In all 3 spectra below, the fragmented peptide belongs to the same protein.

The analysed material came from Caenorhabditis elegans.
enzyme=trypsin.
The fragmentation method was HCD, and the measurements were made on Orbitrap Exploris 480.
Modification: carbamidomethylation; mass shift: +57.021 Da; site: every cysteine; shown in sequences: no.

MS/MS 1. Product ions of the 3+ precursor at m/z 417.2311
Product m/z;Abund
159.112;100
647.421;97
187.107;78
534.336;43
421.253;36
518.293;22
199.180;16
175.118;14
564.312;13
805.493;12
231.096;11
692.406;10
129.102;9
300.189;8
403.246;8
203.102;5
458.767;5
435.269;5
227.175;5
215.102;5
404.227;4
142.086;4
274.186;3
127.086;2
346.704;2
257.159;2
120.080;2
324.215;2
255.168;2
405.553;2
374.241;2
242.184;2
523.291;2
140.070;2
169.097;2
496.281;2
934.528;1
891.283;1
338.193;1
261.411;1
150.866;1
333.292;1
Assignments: 175.118 -> y1 | 435.269 -> y3 | 564.312 -> y4 | 692.406 -> y5 | 346.704 -> y5++ | 805.493 -> y6 | 403.246 -> y6++ | 934.528 -> y7 | 518.293 -> y8++ | 215.102 -> b2 | 338.193 -> y5-NH3++ | 458.767 -> y7-H2O++ | 187.107 -> a2 | 120.080 -> Imm-F
What it could be: {"DVTELKEFLR": 0.99}

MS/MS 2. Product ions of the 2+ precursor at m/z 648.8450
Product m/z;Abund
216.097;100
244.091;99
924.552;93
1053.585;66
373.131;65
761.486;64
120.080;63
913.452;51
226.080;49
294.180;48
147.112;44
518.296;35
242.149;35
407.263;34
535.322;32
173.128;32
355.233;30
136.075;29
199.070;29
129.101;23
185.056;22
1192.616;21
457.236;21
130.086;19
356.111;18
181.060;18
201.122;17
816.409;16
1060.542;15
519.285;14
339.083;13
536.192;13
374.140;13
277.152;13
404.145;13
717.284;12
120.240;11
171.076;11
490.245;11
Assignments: 147.112 -> y1 | 294.180 -> y2 | 407.263 -> y3 | 535.322 -> y4 | 761.486 -> y6 | 924.552 -> y7 | 1053.585 -> y8 | 244.091 -> b2 | 373.131 -> b3 | 536.192 -> b4 | 129.101 -> y1-H2O | 130.086 -> y1-NH3 | 277.152 -> y2-NH3 | 518.296 -> y4-NH3 | 226.080 -> b2-H2O | 356.111 -> b3-NH3 | 216.097 -> a2 | 242.149 -> internal LQ | 355.233 -> internal LLQ | 120.080 -> Imm-F | 136.075 -> Imm-Y
What it could be: {"NEEYLLQIFK": 0.99}

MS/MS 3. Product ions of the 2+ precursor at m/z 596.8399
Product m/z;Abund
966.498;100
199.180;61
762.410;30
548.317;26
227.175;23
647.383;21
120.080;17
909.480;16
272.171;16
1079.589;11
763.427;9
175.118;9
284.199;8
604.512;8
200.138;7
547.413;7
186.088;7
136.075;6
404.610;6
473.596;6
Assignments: 175.118 -> y1 | 272.171 -> y2 | 548.317 -> y4 | 647.383 -> y5 | 762.410 -> y6 | 909.480 -> y7 | 966.498 -> y8 | 1079.589 -> y9 | 227.175 -> b2 | 284.199 -> b3 | 199.180 -> a2 | 120.080 -> Imm-F | 136.075 -> Imm-Y
What it could be: {"LLGFDVYIPR": 0.99}

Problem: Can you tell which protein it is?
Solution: Uncharacterized protein ZK1098.3 (ZK1098.3, P34603).

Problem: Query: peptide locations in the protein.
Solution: NEEYLLQIFK (147-156), LLGFDVYIPR (695-704), DVTELKEFLR (705-714).

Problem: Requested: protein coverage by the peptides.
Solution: Together they cover 30 out of 784 residues (4%).